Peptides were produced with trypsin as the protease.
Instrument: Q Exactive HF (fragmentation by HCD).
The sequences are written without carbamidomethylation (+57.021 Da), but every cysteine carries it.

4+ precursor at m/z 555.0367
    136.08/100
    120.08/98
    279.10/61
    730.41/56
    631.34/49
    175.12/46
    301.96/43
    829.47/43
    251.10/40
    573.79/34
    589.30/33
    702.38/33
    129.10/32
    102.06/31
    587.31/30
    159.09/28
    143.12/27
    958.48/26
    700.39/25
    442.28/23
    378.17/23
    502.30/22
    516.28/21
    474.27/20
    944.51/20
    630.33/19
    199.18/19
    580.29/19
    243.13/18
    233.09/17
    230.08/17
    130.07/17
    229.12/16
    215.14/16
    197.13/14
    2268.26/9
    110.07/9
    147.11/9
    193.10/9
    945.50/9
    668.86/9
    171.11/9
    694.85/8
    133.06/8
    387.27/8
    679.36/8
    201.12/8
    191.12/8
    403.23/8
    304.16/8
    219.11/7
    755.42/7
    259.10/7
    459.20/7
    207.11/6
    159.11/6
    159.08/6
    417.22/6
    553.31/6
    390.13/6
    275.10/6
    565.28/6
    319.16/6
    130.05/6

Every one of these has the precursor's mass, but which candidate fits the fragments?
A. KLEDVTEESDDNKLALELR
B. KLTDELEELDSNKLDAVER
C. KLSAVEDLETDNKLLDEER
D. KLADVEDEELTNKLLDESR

B - KLTDELEELDSNKLDAVER.

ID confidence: high, 99%
Fragment matches:
175.12: y1
573.79: y10^2+
589.30: y5
702.38: y6
102.06: immonium E
587.31: b5
958.48: b8
700.39: b6
516.28: y9^2+
474.27: y4
944.51: y8
630.33: y11^2+
694.85: y12^2+
403.23: y3
304.16: y2
565.28: y10-17^2+